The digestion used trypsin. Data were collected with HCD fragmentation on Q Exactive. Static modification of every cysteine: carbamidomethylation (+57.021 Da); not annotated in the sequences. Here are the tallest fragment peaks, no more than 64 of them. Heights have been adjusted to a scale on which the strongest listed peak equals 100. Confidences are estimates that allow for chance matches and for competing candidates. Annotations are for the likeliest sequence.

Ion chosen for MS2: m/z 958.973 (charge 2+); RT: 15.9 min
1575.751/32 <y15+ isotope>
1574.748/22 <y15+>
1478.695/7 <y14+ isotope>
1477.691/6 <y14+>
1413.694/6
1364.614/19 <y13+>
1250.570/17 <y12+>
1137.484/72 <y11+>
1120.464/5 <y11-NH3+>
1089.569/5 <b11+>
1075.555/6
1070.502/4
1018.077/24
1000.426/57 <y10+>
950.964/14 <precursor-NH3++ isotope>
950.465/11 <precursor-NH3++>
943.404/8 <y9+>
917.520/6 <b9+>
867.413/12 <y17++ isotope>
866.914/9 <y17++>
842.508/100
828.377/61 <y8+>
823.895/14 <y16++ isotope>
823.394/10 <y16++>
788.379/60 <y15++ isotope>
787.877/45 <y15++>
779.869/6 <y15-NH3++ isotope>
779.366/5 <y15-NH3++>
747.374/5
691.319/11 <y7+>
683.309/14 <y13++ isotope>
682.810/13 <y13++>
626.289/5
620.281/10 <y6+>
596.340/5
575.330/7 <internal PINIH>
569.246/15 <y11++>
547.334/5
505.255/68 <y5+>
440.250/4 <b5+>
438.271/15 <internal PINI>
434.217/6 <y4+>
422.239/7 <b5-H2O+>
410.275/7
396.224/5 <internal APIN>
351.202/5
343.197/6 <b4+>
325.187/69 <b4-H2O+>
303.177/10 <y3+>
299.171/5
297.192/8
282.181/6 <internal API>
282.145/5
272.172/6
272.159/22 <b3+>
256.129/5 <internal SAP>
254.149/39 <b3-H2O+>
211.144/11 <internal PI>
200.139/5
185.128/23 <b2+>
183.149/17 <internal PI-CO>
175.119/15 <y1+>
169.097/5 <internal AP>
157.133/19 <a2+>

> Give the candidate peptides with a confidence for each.
ALSAPINIHGDHADAMGAR, 99%

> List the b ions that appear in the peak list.
b2, b3, b4, b5, b9 and b11.

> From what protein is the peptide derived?
Pyruvate synthase subunit PorA (Pyruvate oxidoreductasealpha chain) (POR) (Pyruvic-ferredoxin oxidoreductase subunit alpha) (COPRO5265_1197, B5Y9Q8, Coprothermobacter proteolyticus), residues 108 to 126.

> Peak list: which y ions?
y1, y3, y4, y5, y6, y7, y8, y9, y10, y11, y12, y13, y14, y15, y16 and y17.